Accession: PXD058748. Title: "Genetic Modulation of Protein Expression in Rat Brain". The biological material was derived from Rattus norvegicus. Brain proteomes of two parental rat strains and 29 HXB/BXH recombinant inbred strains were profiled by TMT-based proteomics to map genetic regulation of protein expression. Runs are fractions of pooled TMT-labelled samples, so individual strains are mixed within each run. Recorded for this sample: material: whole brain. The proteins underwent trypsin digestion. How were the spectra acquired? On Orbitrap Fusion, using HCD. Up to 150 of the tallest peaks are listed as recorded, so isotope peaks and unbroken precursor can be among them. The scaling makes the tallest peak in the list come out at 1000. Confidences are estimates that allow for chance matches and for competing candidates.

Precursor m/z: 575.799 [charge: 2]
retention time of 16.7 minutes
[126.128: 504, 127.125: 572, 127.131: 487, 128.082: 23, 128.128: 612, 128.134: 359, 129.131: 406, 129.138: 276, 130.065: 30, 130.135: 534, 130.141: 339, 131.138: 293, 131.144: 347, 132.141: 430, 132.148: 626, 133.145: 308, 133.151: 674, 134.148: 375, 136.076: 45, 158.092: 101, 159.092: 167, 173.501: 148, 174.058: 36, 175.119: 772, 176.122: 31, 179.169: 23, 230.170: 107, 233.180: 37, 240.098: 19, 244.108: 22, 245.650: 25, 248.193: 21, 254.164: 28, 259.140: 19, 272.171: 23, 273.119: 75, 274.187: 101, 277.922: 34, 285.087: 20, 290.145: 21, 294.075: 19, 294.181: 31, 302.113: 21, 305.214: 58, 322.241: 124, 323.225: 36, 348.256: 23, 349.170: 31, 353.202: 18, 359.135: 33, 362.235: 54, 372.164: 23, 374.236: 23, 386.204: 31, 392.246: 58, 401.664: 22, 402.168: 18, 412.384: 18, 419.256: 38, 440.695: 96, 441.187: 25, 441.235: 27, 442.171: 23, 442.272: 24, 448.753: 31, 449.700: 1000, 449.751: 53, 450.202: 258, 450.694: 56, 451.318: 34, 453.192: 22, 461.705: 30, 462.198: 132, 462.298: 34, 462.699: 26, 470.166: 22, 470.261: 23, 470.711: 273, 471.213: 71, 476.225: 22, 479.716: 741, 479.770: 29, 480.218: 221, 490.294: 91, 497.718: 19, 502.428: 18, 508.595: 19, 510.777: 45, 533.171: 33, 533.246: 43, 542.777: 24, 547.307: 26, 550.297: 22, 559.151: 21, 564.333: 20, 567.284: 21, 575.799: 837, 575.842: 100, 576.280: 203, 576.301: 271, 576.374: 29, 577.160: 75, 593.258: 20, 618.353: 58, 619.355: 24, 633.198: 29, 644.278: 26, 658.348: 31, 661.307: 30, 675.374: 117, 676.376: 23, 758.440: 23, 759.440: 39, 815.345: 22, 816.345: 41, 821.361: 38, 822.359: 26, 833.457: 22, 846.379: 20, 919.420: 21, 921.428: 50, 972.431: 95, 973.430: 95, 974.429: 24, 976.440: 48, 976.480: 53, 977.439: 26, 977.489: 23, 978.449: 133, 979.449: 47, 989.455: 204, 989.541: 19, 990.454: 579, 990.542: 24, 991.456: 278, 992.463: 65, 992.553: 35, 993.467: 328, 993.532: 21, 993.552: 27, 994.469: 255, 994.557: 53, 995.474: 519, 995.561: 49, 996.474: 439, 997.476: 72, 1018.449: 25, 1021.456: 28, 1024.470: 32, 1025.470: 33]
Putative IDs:
#1 [+304.2071]-GQQGWDR | near certain
Modifications: a TMTpro tag on the N-terminus
Monoisotopic mass: 1149.5852 Da
Cleavages seen: 6 of 6
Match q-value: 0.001
Source protein: Citron rho-interacting kinase (Cit, E9PSL7)
Protein positions: 1485-1491
Species: Rattus norvegicus
Neutral mass: 1149.583 Da
Order taken from the database: none
What each peak is: reporter ion 126.128, reporter ion 127.125, reporter ion 127.131, reporter ion 128.128, reporter ion 128.134, reporter ion 129.131, reporter ion 129.138, reporter ion 130.135, reporter ion 130.141, reporter ion 131.138, reporter ion 131.144, reporter ion 132.141, reporter ion 132.148, reporter ion 133.145, reporter ion 133.151, reporter ion 134.148, y1-17 158.092, imm W 159.092, y1 175.119, y1 iso1 176.122, y2-17 273.119, y2 290.145, whole tag 305.214, int(GWD) 359.135, b1 362.235, int(QGW) 372.164, a2 462.298, y3 476.225, b2 490.294, y4 533.246, p-17^2+ 567.284, p^2+ 575.799, p^2+ iso1 576.301, b3 618.353, b3 iso1 619.355, y5-17 644.278, b4-17 658.348, y5 661.307, b4 675.374, b4 iso1 676.376, b6 976.480, b6 iso1 977.489